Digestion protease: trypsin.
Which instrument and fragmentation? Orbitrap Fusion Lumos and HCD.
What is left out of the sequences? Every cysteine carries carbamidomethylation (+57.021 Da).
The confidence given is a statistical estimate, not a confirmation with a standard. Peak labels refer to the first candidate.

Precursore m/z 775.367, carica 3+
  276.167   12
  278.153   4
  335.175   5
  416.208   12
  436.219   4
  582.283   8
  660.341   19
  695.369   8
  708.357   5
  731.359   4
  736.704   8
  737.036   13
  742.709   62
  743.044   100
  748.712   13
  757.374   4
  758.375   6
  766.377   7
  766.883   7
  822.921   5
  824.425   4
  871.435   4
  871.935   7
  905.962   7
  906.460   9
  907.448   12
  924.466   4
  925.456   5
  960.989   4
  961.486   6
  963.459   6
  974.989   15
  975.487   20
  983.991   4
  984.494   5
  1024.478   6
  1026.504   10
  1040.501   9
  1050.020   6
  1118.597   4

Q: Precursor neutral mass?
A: Applying (m/z − 1.00728) × 3 yields 2323.079 Da.

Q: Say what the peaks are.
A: y2 +MK = 278.15 | y3 +G = 335.18 | y4 +T = 436.22 | y10 = 963.46 | y13 2+ +LSR = 660.34 | y15 2+ +PD = 766.38 | y16 2+ +L = 822.92 | b3 +MQR = 416.21 | y15-H2O 2+ = 757.37 | y18-H3PO4 2+ = 905.96 | y19-NH3 2+ = 1024.48 | b5-H3PO4 = 582.28 | b6-H3PO4 = 695.37 | b8-H3PO4 = 907.45 | b19-H3PO4 2+ = 974.99 | b20-H3PO4 2+ = 1040.50 | p-H3PO4 3+ = 742.71 | p-H3PO4 3+ 13C = 743.04 | y15 2+ 13C = 766.88 | y18-H3PO4 2+ 13C = 906.46 | b19-H3PO4 2+ 13C = 975.49

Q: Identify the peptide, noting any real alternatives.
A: MQRPS[Phospho]LPDLSRPNTASGTGMK
Estimated probability: 0.98

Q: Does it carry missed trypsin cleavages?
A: There are none.